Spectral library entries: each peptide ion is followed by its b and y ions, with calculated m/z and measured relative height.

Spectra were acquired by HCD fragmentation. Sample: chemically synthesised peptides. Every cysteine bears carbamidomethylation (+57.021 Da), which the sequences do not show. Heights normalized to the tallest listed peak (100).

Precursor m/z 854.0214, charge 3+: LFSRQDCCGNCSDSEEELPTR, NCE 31
175.119=10.5 y1
187.113=1.5 y3++
261.160=10.7 b2
276.167=2.8 y2
348.192=1.8 b3
373.219=100.0 y3
454.208=1.7 b7++
486.303=36.4 y4
504.293=6.3 b4
562.734=1.4 b9++
615.346=27.6 y5
619.756=10.4 b10++
632.352=6.5 b5
661.780=1.7 y11++
699.771=15.9 b11++
744.389=41.4 y6
747.378=23.2 b6
800.800=2.8 b13++
827.328=1.5 y14++
844.317=1.6 b14++
873.431=26.5 y7
907.409=20.3 b7
908.838=1.7 b15++
960.463=50.6 y8
973.359=1.7 b16++
1067.440=13.8 b8
1075.490=39.8 y9
1124.461=12.1 b9
1150.452=14.5 y19++
1162.522=42.7 y10
1223.986=4.6 y20++
1238.504=21.8 b10
1322.553=14.0 y11
1398.535=2.1 b11
1493.617=2.1 y13

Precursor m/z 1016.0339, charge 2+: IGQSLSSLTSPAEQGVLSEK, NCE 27
147.113=5.6 y1
171.113=2.4 b2
276.155=6.8 y2
299.171=19.8 b3
363.187=31.3 y3
386.203=18.8 b4
476.271=30.6 y4
499.287=18.0 b5
529.280=0.7 y10++
575.340=4.4 y5
586.320=8.0 b6
632.361=20.6 y6
673.352=10.4 b7
760.420=13.9 y7
766.894=0.9 y15++
786.436=12.5 b8
823.436=0.8 y16++
866.952=1.4 y17++
887.483=9.3 b9
889.463=9.2 y8
930.981=2.3 y18++
959.492=0.9 y19++
960.500=5.1 y9
974.515=9.1 b10
1057.552=100.0 y10
1071.568=1.1 b11
1142.605=1.2 b12
1144.584=65.7 y11
1245.632=80.7 y12
1271.648=1.9 b13
1358.716=22.8 y13
1399.706=1.7 b14
1445.748=29.5 y14
1456.728=1.6 b15
1532.780=45.8 y15
1555.796=3.9 b16
1645.864=7.6 y16
1668.880=2.0 b17
1732.896=5.5 y17
1755.912=1.1 b18

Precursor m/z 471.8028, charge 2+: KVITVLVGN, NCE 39
133.061=100.0 y1
190.082=65.3 y2
228.171=6.4 b2
289.151=11.2 y3
341.255=19.3 b3
402.235=2.2 y4
442.302=7.8 b4
541.371=33.5 b5
654.455=21.8 b6
753.523=2.5 b7

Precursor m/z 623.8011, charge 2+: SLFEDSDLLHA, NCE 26
201.123=49.7 b2
227.114=21.4 y2
340.198=5.1 y3
348.192=15.0 b3
453.282=3.9 y4
477.234=4.4 b4
523.743=39.0 y9++
568.309=4.6 y5
655.341=17.1 y6
770.368=63.4 y7
899.411=63.9 y8
1046.479=100.0 y9

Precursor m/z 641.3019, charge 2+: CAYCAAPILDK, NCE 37
147.113=52.8 y1
232.075=100.0 b2
262.140=33.7 y2
375.224=58.9 y3
395.138=66.6 b3
488.308=9.4 y4
555.169=4.2 b4
585.361=95.0 y5
656.398=32.0 y6
697.243=4.7 b6
727.435=29.4 y7
887.466=23.0 y8
1050.529=13.7 y9
1121.566=4.4 y10

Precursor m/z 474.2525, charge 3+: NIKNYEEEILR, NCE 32
175.119=59.2 y1
201.147=10.1 y3++
228.134=16.1 b2
288.203=63.2 y2
317.171=0.6 b5++
356.229=5.8 b3
381.693=1.5 b6++
401.287=70.8 y3
446.214=0.4 b7++
470.272=15.1 b4
476.243=0.6 y7++
530.330=78.2 y4
597.312=23.7 y9++
633.336=15.3 b5
653.854=1.3 y10++
659.372=100.0 y5
762.378=5.0 b6
788.415=13.1 y6
891.421=1.9 b7
951.478=12.3 y7
1020.463=0.8 b8
1065.521=13.6 y8

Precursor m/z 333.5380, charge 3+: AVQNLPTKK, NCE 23
147.113=62.5 y1
171.113=50.0 b2
414.751=52.0 y7++
464.285=21.9 y8++
473.308=100.0 y4
586.392=48.6 y5
700.435=25.3 y6

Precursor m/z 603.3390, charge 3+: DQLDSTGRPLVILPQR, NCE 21
175.119=0.4 y1
200.619=0.7 y3++
244.093=48.3 b2
257.161=0.8 y4++
313.703=0.6 y5++
357.177=10.6 b3
363.237=0.6 y6++
400.230=9.8 y3
437.207=3.2 b8++
468.305=3.1 y8++
472.204=4.7 b4
485.733=0.9 b9++
513.314=4.2 y4
542.275=2.4 b10++
546.356=1.3 y9++
559.236=1.3 b5
574.867=11.2 y10++
591.809=7.0 b11++
625.391=11.2 y11++
626.398=7.0 y5
648.351=4.9 b12++
660.284=0.6 b6
668.907=27.5 y12++
704.893=3.3 b13++
725.467=3.3 y6
726.420=77.6 y13++
782.962=100.0 y14++
873.406=2.4 b8
935.604=2.5 y8
1083.543=0.8 b10
1182.611=1.2 b11
1295.695=0.8 b12

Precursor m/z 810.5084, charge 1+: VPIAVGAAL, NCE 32
132.102=0.6 y1
197.128=15.9 b2
203.139=3.9 y2
274.176=1.5 y3
310.213=15.3 b3
331.198=2.4 y4
381.250=100.0 b4
430.266=6.6 y5
480.318=25.4 b5
501.303=4.8 y6
537.340=13.9 b6
608.377=18.1 b7
614.387=0.6 y7
679.414=11.7 b8
711.440=5.4 y8